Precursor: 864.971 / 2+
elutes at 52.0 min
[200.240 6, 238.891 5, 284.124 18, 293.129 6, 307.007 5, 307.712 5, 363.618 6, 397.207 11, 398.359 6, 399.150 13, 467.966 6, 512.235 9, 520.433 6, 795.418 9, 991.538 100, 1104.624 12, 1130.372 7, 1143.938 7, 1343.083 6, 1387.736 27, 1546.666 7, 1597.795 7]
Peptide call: ILDPGEIPVFIVTC(+57.02)R
Posterior probability: 90%
Also possible: none
Matched intensity: 67%
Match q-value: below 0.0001
Protein: Mitochondrial import inner membrane translocase subunit TIM44 (CTHT_0056450, G0SC98)
Location: 448-462
Protein's organism: Chaetomium thermophilum
Neutral mass: 1727.927 Da
Assignments:
284.124: internal PGE
397.207: internal PGEI
399.150: internal DPGE
795.418: y6
991.538: y8
1104.624: y9
1387.736: y12

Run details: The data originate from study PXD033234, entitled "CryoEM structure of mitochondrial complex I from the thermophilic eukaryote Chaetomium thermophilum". The sample analysed here came from Thermochaetoides thermophila. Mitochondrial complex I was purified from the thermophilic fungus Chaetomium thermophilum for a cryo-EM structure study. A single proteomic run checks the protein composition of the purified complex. Experimental condition: material: purified mitochondrial complex I. The digestion used trypsin. Spectra were acquired by HCD fragmentation; the instrument was Orbitrap Fusion Lumos.